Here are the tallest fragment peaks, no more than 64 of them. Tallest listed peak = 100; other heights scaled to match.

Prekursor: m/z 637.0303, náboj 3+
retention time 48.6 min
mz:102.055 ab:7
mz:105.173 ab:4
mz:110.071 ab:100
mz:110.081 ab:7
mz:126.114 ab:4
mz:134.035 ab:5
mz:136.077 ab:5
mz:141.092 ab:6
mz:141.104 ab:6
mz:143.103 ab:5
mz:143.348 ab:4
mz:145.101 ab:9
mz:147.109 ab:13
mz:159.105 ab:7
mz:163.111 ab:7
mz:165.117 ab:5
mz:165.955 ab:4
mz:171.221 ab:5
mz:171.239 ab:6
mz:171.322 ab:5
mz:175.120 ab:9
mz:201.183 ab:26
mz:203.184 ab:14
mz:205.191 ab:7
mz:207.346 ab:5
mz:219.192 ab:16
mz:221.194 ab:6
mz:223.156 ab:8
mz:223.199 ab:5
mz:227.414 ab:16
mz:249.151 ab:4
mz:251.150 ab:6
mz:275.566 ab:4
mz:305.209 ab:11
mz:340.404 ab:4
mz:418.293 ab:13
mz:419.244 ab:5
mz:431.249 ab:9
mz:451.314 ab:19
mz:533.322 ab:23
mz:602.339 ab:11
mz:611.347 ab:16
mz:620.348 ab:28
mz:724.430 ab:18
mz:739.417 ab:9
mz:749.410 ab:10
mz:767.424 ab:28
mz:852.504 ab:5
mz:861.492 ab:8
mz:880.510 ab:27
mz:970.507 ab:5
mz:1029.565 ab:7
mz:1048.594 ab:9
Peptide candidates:
- (+304.21)-LDSFLPAHLC(+57.02)K(+304.21) - firm, 99%
Modifications: an iTRAQ 8-plex tag on the N-terminus, carbamidomethylation on C10 and an iTRAQ 8-plex tag on K11
Chemical formula: C73[13C]14H141N21[15N]2O22S
Calculated monoisotopic mass: 1908.0753 Da
Mass error: -3.2 ppm
Cleavages seen: 9 of 10
From protein: FERM domain-containing protein 8 (FRMD8, G1DGB5)
Location: 197-207
Organism: Capra hircus
Observed mass: 1908.069 Da
Order taken from the database: P6-A7
Ions assigned:
* 110.07 = immonium H
* 767.42 = b4
* 620.35 = b3
* 880.51 = b5
* 533.32 = b2
* 451.31 = y1
* 724.43 = y3
* 611.35 = y2
* 418.29 = b1
* 305.21 = tag ion
* 602.34 = b3-18
* 749.41 = b4-18
* 1048.59 = b7
* 431.25 = y4^2
* 223.16 = int(HL-28)
* 861.49 = y4
* 1029.57 = y6
* 251.15 = int(HL)

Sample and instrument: The material is from Capra hircus. Experimental condition: strain: Anhui white goat; material: ovary; itraq mix: prepubertal and pubertal ovaries. Digestion was done with trypsin. Which instrument? Q Exactive HF.